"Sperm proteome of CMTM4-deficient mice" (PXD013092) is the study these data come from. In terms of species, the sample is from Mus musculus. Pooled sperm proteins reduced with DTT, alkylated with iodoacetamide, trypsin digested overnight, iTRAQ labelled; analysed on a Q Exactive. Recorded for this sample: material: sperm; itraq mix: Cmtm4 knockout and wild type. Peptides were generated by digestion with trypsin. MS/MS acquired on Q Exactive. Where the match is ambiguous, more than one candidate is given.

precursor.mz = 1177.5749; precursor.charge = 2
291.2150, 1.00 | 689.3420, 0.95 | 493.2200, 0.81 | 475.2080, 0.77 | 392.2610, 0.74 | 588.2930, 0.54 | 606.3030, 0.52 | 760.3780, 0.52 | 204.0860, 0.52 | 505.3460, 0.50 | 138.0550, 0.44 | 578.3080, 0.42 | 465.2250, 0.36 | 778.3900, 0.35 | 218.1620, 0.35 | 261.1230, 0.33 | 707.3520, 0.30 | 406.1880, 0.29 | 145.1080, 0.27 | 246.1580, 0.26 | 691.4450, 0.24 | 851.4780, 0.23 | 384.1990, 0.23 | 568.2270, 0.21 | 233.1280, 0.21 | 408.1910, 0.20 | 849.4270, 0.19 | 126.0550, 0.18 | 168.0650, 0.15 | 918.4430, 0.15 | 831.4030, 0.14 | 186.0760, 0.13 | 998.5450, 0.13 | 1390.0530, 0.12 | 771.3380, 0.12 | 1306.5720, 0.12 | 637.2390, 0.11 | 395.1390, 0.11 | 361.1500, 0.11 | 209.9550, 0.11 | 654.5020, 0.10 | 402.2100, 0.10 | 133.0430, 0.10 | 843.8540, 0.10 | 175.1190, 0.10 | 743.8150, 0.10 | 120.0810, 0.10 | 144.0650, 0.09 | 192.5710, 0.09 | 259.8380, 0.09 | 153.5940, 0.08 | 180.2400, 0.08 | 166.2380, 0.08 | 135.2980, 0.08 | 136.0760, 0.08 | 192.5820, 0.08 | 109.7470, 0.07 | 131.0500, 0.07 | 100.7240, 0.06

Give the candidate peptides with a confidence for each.
(+144.10)-TC(+57.02)SLTAASC(+57.02)PYFC(+57.02)SVLTK(+144.10)
Reliability: very high

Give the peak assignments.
{"120.0810": "imm F", "133.0430": "imm C(cam)", "136.0760": "imm Y", "145.1080": "whole tag", "218.1620": "a1", "233.1280": "internal PY-CO", "246.1580": "b1", "261.1230": "internal PY", "291.2150": "y1", "392.2610": "y2", "395.1390": "internal FC(+57.02)S", "406.1880": "b2", "408.1910": "internal PYF", "465.2250": "a3", "475.2080": "b3-H2O", "493.2200": "b3", "505.3460": "y3", "568.2270": "internal C(+57.02)PYF", "578.3080": "a4", "588.2930": "b4-H2O", "606.3030": "b4", "689.3420": "b5-H2O", "691.4450": "y5", "707.3520": "b5", "760.3780": "b6-H2O", "778.3900": "b6", "849.4270": "b7", "851.4780": "y6", "918.4430": "b8-H2O", "998.5450": "y7"}